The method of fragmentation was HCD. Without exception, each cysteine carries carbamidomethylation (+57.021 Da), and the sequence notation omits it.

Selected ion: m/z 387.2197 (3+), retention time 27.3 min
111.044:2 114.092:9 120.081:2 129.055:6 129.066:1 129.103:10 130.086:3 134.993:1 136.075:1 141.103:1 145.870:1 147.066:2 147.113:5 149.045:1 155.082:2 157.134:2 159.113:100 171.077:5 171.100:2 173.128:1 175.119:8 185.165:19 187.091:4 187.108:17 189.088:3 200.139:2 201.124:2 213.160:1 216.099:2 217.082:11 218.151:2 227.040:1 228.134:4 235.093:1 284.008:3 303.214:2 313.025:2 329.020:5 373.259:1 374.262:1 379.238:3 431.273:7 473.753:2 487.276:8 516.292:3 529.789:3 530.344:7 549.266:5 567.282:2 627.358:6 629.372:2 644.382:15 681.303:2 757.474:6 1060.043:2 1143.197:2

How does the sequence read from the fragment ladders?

The precursor ion at m/z 387.2197 carries charge 3+, so its neutral mass is 1158.637 Da.

With water plus a proton (19.018) as the starting point, the y ladder from the C-terminus reads:
y1 147.113: +128.095 = K
y2 303.214: +156.101 = R
y3 431.273: +128.059 = Q
y4 530.344: +99.071 = V
y5 644.382: +114.038 = N
y6 757.474: +113.092 = L/I
Intact peptide (MH+) less the final y ion: 402.17 = a gap of unknown composition

These singly charged ions give only part of the sequence: [gap 402.17]LNVQRK. I and L are not distinguished.

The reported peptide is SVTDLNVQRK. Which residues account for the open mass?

SVTD weighs 402.175, for the gap of 402.17.
Whole peptide: calculated 1158.636 Da, measured 1158.637.

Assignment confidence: 99%
Annotated peaks: {"a2": 159.113, "b2": 187.108, "y5": 644.382, "internal-TD": 217.082, "y1-H2O": 129.103, "y8++": 487.276, "y3": 431.273, "y4": 530.344, "y6": 757.474, "y5-NH3": 627.358, "y1": 147.113, "internal-LN": 228.134, "y1-NH3": 130.086, "internal-TD-CO": 189.088, "y6++": 379.238, "internal-VT": 201.124, "y2": 303.214, "internal-LN-CO": 200.139, "internal-VT-CO": 173.128}